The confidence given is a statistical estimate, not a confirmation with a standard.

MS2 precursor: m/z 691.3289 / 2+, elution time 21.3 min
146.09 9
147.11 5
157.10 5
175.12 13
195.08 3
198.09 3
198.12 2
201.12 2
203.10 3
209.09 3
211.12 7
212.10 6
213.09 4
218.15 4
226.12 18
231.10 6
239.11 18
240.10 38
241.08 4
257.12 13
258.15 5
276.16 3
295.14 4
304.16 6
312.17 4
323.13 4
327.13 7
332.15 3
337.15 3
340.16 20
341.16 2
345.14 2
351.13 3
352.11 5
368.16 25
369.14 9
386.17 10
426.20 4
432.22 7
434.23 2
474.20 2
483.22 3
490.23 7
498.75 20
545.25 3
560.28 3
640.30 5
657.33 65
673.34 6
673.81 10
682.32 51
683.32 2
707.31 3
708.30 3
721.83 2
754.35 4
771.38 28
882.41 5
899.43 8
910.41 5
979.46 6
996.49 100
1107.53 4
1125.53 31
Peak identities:
y1 175.12
y2 304.16
y3 432.22
y4 560.28
y5 657.33
y6 771.38
y7 899.43
y8 996.49
y8^2 498.75
y9 1125.53
b2 257.12
b3 386.17
b4 483.22
y5-NH3 640.30
y6-NH3 754.35
y7-NH3 882.41
y8-NH3 979.46
y8-NH3^2 490.23
y9-H2O 1107.53
b2-H2O 239.11
b2-NH3 240.10
b3-H2O 368.16
b3-NH3 369.14
b6-H2O 707.31
b6-NH3 708.30
precursor-H2O^2 682.32
int. PQ-CO 198.12
int. NP 212.10
int. PQ 226.12
int. PQN 340.16
Best match: QQEPQNPQQER
ID confidence: confident, 99%
Could also be: none found
Molecular formula: C55H88N20O22; Calculated mass: 1380.6382 Da; Error: +3.6 ppm; Backbone bonds with an ion: 9 of 10; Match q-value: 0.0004; Measured neutral mass: 1380.643 Da; Stretches of unproven order: none

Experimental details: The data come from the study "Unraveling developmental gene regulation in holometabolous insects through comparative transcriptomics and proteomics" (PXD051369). Biological source: Bombyx mori. The sample: material: whole animal; time: pupa, day 3 post-pupation; stage: pupa. The sample was digested using trypsin. These are HCD spectra acquired on Orbitrap Exploris 480.